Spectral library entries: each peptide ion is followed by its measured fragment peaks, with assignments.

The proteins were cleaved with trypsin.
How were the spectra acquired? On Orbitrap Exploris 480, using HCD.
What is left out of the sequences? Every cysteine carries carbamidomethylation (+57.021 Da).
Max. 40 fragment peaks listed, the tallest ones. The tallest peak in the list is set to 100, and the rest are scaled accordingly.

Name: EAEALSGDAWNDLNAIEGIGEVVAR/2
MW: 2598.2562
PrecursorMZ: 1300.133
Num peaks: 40
175.119 16 y1
201.087 18 b2
246.155 31 y2
312.120 13 b3-H2O
330.130 16 b3
345.224 22 y3
383.157 19 b4-H2O
385.207 10 int(AEAL)
401.166 17 b4
444.294 12 y4
469.231 9
486.255 15 a5
496.241 13 b5-H2O
514.252 14 b5
583.270 10 b6-H2O
630.356 100 y6
773.332 14 b8
800.461 61 y8
826.354 11 b9-H2O
844.373 20 b9
929.504 80 y9
1012.442 9 b10-H2O
1042.586 35 y10
1113.615 35 y11
1114.635 13
1227.671 38 y12
1340.768 21 y13
1341.750 17
1455.782 30 y14
1456.763 13
1539.669 9 b15-H2O
1569.832 52 y15
1755.914 36 y16
1756.881 34
1826.943 10 y17
1827.948 17 y17 isotope
1942.999 9
1998.990 13 y19
1999.988 20 y19 isotope
2086.009 20 y20
Confidence in the match: high